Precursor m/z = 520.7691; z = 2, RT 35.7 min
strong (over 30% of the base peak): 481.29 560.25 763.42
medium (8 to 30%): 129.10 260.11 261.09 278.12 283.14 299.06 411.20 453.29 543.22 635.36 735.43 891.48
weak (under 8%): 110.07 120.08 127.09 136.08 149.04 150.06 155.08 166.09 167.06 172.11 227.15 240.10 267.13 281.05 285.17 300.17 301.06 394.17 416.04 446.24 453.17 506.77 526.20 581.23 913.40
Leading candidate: RQPVPGQQM
Probability: 99%
Other contenders: none found
Molecular formula: C43H73N15O13S | Calculated monoisotopic mass: 1039.5233 Da | Explained intensity: 76% | From protein: Complement C3 (C3, P01024) | Position in protein: 573-581 | Precursor neutral mass: 1039.524 Da
Labelled peaks: 127.09 internal PG-CO, 150.06 y1, 155.08 internal PG, 260.11 y2-H2O, 261.09 y2-NH3, 278.12 y2, 283.14 internal PGQ, 285.17 b2, 411.20 internal PGQQ, 446.24 b8(2+), 453.29 a4, 481.29 b4, 543.22 y5-NH3, 560.25 y5, 635.36 b6, 735.43 a7, 763.42 b7, 891.48 b8

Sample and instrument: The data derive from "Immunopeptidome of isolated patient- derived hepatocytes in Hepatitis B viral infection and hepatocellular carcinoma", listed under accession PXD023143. The material is from Homo sapiens. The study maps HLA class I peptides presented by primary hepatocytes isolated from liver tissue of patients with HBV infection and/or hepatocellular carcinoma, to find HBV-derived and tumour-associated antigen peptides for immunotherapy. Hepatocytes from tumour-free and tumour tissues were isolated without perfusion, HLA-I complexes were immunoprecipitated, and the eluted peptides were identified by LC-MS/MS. The peptides went into the measurement without being digested by a protease. The fragmentation method was HCD, and the measurements were made on Orbitrap Fusion Lumos.